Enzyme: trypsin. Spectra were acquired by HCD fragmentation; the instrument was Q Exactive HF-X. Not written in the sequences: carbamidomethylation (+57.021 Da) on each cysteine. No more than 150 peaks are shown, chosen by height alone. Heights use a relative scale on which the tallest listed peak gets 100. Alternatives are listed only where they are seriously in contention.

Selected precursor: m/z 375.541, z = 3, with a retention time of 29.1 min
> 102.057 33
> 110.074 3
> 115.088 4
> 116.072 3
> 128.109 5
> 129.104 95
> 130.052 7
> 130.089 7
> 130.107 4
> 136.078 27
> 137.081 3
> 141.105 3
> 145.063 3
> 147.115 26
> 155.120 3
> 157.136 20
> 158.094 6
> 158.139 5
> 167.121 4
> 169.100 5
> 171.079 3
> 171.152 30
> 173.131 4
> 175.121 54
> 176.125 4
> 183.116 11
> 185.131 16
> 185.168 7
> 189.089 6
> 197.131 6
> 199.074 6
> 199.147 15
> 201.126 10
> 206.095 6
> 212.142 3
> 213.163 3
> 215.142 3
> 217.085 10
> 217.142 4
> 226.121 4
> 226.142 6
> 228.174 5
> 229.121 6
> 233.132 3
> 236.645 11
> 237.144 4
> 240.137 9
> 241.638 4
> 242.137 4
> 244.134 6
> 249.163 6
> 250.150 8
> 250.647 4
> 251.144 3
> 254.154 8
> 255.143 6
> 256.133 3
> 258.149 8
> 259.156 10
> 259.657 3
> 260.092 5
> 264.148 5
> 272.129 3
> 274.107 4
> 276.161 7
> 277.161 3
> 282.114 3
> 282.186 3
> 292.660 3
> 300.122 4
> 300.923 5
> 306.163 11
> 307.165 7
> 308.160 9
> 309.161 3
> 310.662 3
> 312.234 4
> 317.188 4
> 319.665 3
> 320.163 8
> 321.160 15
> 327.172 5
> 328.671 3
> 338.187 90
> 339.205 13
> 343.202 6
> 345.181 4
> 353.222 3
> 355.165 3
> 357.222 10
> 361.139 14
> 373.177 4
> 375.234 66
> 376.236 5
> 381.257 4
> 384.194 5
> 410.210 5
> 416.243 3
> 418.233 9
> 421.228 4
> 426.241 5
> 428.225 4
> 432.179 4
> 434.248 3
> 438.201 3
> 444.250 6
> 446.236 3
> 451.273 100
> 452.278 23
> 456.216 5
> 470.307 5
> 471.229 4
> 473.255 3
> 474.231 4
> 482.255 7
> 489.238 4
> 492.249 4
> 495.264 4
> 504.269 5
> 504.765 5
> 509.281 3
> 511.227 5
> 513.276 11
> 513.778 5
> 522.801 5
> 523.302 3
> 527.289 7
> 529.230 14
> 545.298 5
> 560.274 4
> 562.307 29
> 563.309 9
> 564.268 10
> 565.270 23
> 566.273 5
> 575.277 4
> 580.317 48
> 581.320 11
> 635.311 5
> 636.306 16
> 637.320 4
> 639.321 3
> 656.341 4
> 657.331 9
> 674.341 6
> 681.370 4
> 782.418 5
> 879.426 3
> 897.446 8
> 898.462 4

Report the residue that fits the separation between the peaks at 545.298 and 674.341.
A difference of 129.043 is observed; it matches glutamate (E), residue mass 129.043.

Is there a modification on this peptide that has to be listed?
No modification to report.

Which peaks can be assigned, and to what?
y1 +R 175.12, y2 +Y 338.19, y3 +L 451.27, y3++ 226.14, y4 +E 580.32, y5 +T 681.37, y6 +T 782.42, y7 +D 897.45, y8++ +K 513.28, b2 +VK 228.17, b3 +D 343.20, b4 +T 444.25, b5 +T 545.30, b6 +E 674.34, y1-NH3 158.09, y2-NH3 321.16, y3-NH3 434.25, y4-H2O 562.31, y7-H2O 879.43, y8-H2O++ 504.27, y8-NH3++ 504.77, b4-H2O 426.24, b5-H2O 527.29, b5-H2O++ 264.15, b6-H2O 656.34, b6-H2O++ 328.67, KDT-H2O internal 327.17, KDT internal 345.18, immonium E 102.06, immonium Y 136.08, immonium Y 13C 137.08, y1 13C 176.13, y3 13C 452.28, y8++ 13C 513.78, y4-H2O 13C 563.31, y4 13C 581.32

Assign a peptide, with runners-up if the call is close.
VKDTTELYR (very high)

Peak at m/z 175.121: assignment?
The signal at m/z 175.121 corresponds to y1, namely the last residue (R), charge 1+.

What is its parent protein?
Phosphatidylglycerophosphatase A (CKN69_05310, A0A5F0MU74, Carnobacterium divergens), residues 4 to 12 (shared; other genes: 1).

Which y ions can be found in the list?
y1, y2, y3, y4, y5, y6, y7 and y8.

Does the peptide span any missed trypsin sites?
1, namely after K2.